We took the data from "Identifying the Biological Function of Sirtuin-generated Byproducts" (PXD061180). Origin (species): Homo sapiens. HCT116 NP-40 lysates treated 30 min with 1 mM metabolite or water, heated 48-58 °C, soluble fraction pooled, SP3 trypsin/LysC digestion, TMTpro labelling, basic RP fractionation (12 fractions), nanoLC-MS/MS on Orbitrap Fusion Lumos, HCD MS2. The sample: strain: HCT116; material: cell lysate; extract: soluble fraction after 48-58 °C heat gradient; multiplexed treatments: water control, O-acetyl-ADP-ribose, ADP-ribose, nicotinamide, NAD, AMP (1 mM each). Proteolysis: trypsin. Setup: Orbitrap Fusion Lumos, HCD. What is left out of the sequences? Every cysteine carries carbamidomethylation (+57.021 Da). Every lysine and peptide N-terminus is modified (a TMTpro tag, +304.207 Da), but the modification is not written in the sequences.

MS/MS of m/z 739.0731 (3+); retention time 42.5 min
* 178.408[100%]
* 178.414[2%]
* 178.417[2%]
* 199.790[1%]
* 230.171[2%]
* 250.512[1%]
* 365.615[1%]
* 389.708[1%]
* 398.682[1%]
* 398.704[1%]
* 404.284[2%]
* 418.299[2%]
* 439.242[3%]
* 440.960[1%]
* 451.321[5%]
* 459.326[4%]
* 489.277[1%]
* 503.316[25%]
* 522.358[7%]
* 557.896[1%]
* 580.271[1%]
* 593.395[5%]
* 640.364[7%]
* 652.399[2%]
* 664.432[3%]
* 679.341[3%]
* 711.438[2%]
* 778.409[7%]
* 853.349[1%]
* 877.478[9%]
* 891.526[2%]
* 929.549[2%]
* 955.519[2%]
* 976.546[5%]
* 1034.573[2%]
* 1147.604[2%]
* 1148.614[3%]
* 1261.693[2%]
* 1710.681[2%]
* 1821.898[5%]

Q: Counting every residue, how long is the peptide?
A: Residue count: 17.

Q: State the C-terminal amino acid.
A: Lysine (K)

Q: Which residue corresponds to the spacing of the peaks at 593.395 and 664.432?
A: Spacing 71.037 -> alanine (A), residue mass 71.037.

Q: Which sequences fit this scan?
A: CDVVVVGGGISGM(+15.99)AAAK (confidence 0.99)

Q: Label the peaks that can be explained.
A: 451.321 is y1, 522.358 is y2, 580.271 is b2, 593.395 is y3, 664.432 is y4, 679.341 is b3, 778.409 is b4, 877.478 is b5, 891.526 is y7-CH4SO, 955.519 is y7, 976.546 is b6, 1147.604 is b9, 1148.614 is b9 iso1